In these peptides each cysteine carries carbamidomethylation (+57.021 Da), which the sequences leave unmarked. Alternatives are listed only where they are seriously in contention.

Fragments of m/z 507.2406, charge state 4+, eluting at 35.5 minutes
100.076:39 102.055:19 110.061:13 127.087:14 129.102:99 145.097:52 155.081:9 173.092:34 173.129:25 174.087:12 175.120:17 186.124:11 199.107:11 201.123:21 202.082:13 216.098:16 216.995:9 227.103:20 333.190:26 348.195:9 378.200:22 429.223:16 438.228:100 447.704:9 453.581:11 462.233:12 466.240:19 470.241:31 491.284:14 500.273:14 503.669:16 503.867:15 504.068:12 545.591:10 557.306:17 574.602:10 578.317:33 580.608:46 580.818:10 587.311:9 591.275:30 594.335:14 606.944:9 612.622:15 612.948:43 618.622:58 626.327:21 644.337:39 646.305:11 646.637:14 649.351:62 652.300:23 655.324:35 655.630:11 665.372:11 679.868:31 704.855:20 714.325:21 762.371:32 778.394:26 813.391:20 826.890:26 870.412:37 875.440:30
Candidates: {"ATNSEDVKEEEEAKQYR": 0.99}
Mods: none
Elemental formula: C83H132N24O35
Cleavages seen: 13 of 16
Protein's organism: Mus musculus
Neutral mass: 2024.933 Da
Identified fragments:
| m/z | ion |
|---|---|
| 102.055 | Imm-E |
| 145.097 | a2 |
| 155.081 | b2-18 |
| 173.092 | b2 |
| 175.120 | y1 |
| 333.190 | y5^2+ |
| 462.233 | y7^2+ |
| 466.240 | y3 |
| 470.241 | y11^3+ |
| 580.608 | y14^3+ |
| 591.275 | y9^2+ |
| 594.335 | y4 |
| 618.622 | y15^3+ |
| 652.300 | y16^3+ |
| 655.324 | y10^2+ |
| 665.372 | y5 |
| 704.855 | y11^2+ |
| 762.371 | y12^2+ |
| 826.890 | y13^2+ |
| 870.412 | y14^2+ |

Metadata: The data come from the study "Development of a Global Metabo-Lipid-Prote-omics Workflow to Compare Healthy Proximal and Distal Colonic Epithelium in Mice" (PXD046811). The sample derives from Mus musculus. Sample details: genotype: wild type; health: healthy. The digest was prepared with trypsin. Spectra were recorded on Q Exactive HF-X using HCD fragmentation.